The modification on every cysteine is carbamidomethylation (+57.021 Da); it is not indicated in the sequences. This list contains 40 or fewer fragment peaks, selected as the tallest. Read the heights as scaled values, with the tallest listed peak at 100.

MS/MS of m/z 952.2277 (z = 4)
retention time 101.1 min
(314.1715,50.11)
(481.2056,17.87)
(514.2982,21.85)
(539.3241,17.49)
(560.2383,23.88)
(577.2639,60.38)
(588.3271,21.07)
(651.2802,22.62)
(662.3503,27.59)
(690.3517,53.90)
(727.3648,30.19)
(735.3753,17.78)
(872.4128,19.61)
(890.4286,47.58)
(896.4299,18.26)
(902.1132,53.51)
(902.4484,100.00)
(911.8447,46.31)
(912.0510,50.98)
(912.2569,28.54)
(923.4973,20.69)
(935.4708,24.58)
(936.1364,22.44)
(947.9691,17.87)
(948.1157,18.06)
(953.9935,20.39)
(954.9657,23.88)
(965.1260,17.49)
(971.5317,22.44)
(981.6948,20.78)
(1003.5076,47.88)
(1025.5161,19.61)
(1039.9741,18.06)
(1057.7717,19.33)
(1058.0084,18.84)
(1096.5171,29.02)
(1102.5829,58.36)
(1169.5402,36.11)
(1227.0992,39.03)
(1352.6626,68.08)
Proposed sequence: YIDQGIAELVPGVLFIDEVHMLDIECFTYLHR
Confidence: tentative
Other contenders: -
Neutral mass: 3804.882 Da
Explained peaks:
- y22 3+ iso1, 902.4484
- y22 2+, 1352.6626
- b5, 577.2639
- b10, 1102.5829
- b6, 690.3517
- y22 3+, 902.1132
- internal IAE, 314.1715
- b9, 1003.5076
- b8, 890.4286
- y18 2+, 1169.5402
- a6, 662.3503
- b5-NH3, 560.2383
- y4, 588.3271
- b8-H2O, 872.4128
- internal DEVH, 481.2056
- precursor-NH3 4+, 947.9691

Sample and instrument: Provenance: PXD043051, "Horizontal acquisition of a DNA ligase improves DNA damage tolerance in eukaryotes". In terms of species, the sample is from Adineta vaga. enzyme=trypsin. Data acquired on timsTOF Pro.